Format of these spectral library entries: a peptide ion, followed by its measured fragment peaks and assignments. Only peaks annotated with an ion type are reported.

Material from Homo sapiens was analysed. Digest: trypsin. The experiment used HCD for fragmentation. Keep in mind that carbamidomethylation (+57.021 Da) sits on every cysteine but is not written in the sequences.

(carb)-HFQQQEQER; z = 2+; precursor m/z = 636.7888
181.07;50 b1+
304.16;9 y2+
328.14;39 b2+
432.22;19 y3+
439.17;39 b3-NH3+
456.20;9 b3+
546.76;6 y8++
561.26;22 y4+
567.23;13 b4-NH3+
584.26;6 b4+
628.27;91 p-NH3++
672.29;7 y5-NH3+
689.32;42 y5+
695.29;6 b5-NH3+
799.37;9 y6-H2O+
800.35;16 y6-NH3+
817.38;72 y6+
824.33;6 b6-NH3+
927.42;7 y7-H2O+
928.41;20 y7-NH3+
945.43;80 y7+
1092.50;100 y8+
Reliability: 0.99

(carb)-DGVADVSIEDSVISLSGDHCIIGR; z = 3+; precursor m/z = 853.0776
159.04;20 b1+
171.11;23 internal VA
173.06;28 internal GD
175.12;20 y1+
216.06;67 b2+
232.14;19 y2+
287.14;38 a3+
297.12;27 b3-H2O+
315.13;83 b3+
386.17;23 b4+
618.34;20 y5+
755.40;55 y6+
927.45;33 y8+
979.49;24 y18++
1014.48;75 y9+
1122.06;21 y21++
1127.56;37 y10+
1214.59;100 y11+
1327.68;68 y12+
1426.76;21 y13+
1628.81;18 y15+
Reliability: 0.99

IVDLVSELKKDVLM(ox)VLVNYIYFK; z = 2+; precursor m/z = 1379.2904
129.10;7 y1-H2O+
185.17;8 a2+
213.16;7 b2+
294.18;11 y2+
328.19;46 b3+
413.28;14 a4+
427.26;11 internal VDLV
441.27;31 b4+
457.25;33 y3+
540.34;18 b5+
570.33;16 y4+
733.39;12 y5+
738.41;8 b7-H2O+
756.42;14 b7+
847.44;25 y6+
869.50;8 b8+
946.51;15 y7+
1013.09;12 b18++
1059.59;19 y8+
1094.63;11 b19++
1125.70;13 b10+
1158.66;8 y9+
1215.70;10 y20++
1240.73;9 b11+
1305.68;7 y10+
1339.78;17 b12+
1347.29;100 p-CH4SO++
1370.30;14 p-H2O++
1370.78;17 p-NH3++
1418.80;8 y11+
1452.89;7 b13+
Reliability: 0.99